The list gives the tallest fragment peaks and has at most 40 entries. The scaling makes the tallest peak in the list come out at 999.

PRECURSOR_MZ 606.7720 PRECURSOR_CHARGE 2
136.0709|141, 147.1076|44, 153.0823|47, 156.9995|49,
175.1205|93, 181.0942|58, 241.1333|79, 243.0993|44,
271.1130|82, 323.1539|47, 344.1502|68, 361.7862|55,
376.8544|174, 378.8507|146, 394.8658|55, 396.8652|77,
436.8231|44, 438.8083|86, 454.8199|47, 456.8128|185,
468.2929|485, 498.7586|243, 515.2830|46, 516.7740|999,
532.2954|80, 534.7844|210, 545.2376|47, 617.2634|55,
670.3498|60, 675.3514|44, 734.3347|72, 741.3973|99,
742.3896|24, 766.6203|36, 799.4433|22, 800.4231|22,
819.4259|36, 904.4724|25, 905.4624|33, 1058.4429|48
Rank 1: M(ox)PYASDPIM(ox)R
ID confidence: 60%
Lower-ranked matches: none of these [40%]
Neutral mass: 1211.529 Da
Fragment matches:
* 175.1205 = y(1)
* 468.2929 = y(4)-CH4SO
* 532.2954 = y(4)
* 670.3498 = y(6)-CH4SO

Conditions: The biological material was derived from Corynebacterium glutamicum ATCC 13032. Experimental condition: strain: ATCC 13032; genotype: wild type; material: cells; medium: glucose minimal medium; time: late exponential phase; treatment: regular iron; dose: 36 µM iron. The protease used was trypsin. The instrument was TripleTOF 6600.